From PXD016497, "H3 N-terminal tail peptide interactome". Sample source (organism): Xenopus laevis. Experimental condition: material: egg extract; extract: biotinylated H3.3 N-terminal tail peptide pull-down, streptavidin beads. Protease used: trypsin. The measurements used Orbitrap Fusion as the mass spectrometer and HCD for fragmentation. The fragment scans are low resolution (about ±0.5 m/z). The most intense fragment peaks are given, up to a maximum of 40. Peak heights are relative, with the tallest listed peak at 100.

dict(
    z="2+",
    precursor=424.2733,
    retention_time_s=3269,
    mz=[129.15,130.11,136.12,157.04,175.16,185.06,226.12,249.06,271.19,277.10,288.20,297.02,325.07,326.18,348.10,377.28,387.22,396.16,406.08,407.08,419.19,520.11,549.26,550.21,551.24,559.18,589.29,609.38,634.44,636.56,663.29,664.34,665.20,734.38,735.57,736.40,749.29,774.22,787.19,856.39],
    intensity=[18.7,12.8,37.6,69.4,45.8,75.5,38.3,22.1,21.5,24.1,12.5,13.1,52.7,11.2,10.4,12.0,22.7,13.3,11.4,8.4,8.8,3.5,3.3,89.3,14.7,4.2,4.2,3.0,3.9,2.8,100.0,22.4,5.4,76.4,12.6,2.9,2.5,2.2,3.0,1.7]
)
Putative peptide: LALYVLR, 0.99
Modified residues: none
Formula: C41H70N10O9
Precursor mass error: -0.8 ppm
Cleavages seen: 6 of 6
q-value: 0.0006
Observed mass: 846.532 Da
Marked peaks: y1 175.16 | y2 288.20 | y3 387.22 | y4 550.21 | y5 663.29 | y6 734.38 | b2 185.06 | y2-NH3 271.19 | a2 157.04 | immonium Y 136.12 | y4 isotope 551.24 | y5 isotope 664.34 | y6 isotope 735.57